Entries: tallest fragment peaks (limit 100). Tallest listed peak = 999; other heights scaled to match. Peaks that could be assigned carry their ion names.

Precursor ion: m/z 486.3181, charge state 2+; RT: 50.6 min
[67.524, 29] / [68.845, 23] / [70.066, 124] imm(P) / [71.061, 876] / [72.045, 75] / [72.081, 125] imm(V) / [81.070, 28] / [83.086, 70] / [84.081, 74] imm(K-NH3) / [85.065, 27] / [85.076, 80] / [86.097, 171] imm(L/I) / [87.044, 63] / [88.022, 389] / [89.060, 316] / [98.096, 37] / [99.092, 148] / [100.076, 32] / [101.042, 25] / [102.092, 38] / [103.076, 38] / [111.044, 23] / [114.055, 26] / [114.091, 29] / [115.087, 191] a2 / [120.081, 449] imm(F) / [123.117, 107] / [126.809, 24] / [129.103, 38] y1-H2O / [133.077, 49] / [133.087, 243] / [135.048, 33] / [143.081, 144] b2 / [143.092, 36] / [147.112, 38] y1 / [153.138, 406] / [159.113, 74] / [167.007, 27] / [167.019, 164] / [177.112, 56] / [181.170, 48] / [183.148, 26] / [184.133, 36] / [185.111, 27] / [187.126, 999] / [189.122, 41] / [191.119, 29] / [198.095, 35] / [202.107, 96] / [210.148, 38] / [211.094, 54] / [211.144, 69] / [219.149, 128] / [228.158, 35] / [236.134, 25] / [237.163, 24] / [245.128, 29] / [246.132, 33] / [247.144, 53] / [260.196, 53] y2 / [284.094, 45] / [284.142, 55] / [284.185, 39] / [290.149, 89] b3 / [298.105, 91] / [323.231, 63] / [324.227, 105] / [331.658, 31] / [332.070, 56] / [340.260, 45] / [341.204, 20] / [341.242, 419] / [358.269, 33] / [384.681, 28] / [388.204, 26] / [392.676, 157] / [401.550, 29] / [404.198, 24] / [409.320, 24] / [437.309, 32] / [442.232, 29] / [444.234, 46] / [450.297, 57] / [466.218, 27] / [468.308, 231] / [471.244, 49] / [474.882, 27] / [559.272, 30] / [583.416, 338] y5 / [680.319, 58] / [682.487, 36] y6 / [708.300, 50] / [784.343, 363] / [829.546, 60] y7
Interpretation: AAFVPLLLK - very likely
Modified residues: none
Molecular formula: C49H82N10O10
Matched intensity: 20%
Backbone bonds with an ion: 5 of 8
Protein match: Condensin complex subunit 1 (NCAPD2, Q15021)
Position in protein: 1012-1020
Species: Homo sapiens
Neutral mass: 970.622 Da
Order not shown by the fragments: P5-L7

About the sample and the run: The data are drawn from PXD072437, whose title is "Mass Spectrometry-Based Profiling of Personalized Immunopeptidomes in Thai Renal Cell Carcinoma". Sample source (organism): Homo sapiens. Measurement was carried out with no protease digestion. Run on Q Exactive HF.